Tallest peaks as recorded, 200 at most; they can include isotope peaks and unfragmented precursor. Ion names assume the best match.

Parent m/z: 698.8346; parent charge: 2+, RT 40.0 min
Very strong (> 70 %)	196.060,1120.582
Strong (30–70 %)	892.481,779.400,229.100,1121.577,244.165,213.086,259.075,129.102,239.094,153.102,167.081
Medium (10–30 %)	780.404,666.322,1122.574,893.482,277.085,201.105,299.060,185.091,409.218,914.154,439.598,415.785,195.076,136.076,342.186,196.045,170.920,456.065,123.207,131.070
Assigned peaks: 409.22 is y3 +AYR, 666.32 is y5 +QE, 779.40 is y6 +I, 892.48 is y7 +I, 1120.58 is y9 +PM, 277.09 is b2 +EM(ox), 213.09 is b2-CH4SO, 259.08 is b2-H2O, 342.19 is internal PMI, 136.08 is immonium Y, 780.40 is y6 M+1, 893.48 is y7 M+1, 1121.58 is y9 M+1, 1122.57 is y9 M+2
Proposed sequence: EM(ox)PMIIQEAYR 99%
Modifications: oxidation on M2; Molecular formula: C60H97N15O19S2; Calculated monoisotopic mass: 1395.6527 Da; Precursor error: +1.4 ppm; Explained intensity: 49%; Bonds covered: 5 of 10; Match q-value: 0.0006; Residues the ladder does not order: E1-M2, P3-M4, Q7-E8, A9-R11

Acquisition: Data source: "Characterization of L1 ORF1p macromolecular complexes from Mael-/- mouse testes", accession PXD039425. The sample is from Mus musculus. The sample: strain: C57BL/6; material: testis extract; genotype: Mael knockout; time: 3 months of age; treatment: anti-ORF1p immunoprecipitation; rnase treatment: RNase A, T1 and I. Digestion was done with trypsin. Peptides were fragmented with HCD and the spectra were recorded on Q Exactive.